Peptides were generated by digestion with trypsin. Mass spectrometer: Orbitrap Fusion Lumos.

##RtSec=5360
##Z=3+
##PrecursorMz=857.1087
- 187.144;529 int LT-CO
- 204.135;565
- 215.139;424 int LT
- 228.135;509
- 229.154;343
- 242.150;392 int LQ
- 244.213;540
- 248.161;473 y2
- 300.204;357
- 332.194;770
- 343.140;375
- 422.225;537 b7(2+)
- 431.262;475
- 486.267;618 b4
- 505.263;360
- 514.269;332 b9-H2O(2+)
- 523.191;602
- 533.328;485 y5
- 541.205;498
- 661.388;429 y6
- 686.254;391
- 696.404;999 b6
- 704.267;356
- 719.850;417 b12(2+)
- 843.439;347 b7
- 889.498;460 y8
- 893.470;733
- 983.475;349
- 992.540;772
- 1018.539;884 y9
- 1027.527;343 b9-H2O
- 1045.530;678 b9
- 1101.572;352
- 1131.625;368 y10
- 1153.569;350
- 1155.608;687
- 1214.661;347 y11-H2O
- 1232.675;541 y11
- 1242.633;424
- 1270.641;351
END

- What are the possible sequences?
  RLTDPIM[Oxidation]TTYETLEDLQTALTK
Estimated probability: 99%